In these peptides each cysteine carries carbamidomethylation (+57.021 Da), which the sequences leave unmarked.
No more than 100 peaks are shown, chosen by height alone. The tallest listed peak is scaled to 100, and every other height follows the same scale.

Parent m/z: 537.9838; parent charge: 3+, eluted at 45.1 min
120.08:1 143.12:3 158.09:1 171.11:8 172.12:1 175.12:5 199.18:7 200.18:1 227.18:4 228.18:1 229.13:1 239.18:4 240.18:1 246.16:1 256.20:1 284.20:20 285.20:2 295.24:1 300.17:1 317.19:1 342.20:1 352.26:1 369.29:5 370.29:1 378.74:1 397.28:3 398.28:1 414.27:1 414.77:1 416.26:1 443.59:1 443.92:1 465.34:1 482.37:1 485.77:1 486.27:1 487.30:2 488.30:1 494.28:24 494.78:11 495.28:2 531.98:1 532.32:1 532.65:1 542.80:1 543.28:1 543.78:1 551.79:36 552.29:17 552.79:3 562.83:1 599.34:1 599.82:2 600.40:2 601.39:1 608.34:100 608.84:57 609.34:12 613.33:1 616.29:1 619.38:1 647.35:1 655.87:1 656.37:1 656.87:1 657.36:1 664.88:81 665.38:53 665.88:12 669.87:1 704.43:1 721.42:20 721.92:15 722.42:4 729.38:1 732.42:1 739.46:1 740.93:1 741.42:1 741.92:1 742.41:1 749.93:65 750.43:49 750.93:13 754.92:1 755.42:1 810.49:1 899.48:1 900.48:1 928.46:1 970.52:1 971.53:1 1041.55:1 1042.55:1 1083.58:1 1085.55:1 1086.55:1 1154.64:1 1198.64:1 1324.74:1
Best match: LGLLLDCARLAVAAR [high]
Theoretical neutral mass: 1610.9290 Da; Precursor mass error: +0.3 ppm; Stretches of unproven order: R9-L10
Explained peaks: y11(2+) (608.34), y12(2+) (664.88), y14(2+) (749.93), y11(2+) 13C (608.84), y12(2+) 13C (665.38), y14(2+) 13C (750.43), y10(2+) (551.79), y9(2+) (494.28), y13(2+) (721.42), b3 (284.20), y10(2+) 13C (552.29), y13(2+) 13C (721.92), y14(2+) 13C2 (750.93), y12(2+) 13C2 (665.88), y11(2+) 13C2 (609.34), y9(2+) 13C (494.78), b2 (171.11), internal LL-CO (199.18), y1 (175.12), a4 (369.29), internal LL (227.18), y13(2+) 13C2 (722.42), y10(2+) 13C2 (552.79), a2 (143.12), b4 (397.28), b3 13C (285.20), y9(2+) 13C2 (495.28), y11-NH3(2+) (599.82), y5 (487.30), y8(2+) (414.27), y12-NH3(2+) (656.37), prec-H2O(3+) 13C (532.32), y10-NH3(2+) (543.28), prec-H2O(3+) (531.98), y4 (416.26), y3 (317.19), y14-NH3(2+) (741.42), y3-NH3 (300.17), y9-NH3(2+) (485.77), y10-NH3 (1085.55), y2-NH3 (229.13), y9-NH3 (970.52), a4 13C (370.29), y7(2+) (378.74), y1-NH3 (158.09), y12-NH3(2+) 13C (656.87), y14-H2O(2+) (740.93), a3 (256.20), y7-NH3 (739.46), y8(2+) 13C (414.77), y10-NH3(2+) 13C (543.78), y12-H2O(2+) (655.87), internal LL-CO 13C (200.18), y10-NH3 13C (1086.55), y8-NH3 (810.49), b2 13C (172.12), b4 13C (398.28), y14-NH3(2+) 13C (741.92), y11-NH3 (1198.64), y12(3+) (443.59), internal LL 13C (228.18), y2 (246.16), y5 13C (488.30), y9-NH3(2+) 13C (486.27), y9-NH3 13C (971.53), y12(3+) 13C (443.92), internal LLD (342.20), prec-H2O(3+) 13C2 (532.65)

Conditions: Peptides were fragmented with HCD. These are synthetic peptides, not a digest.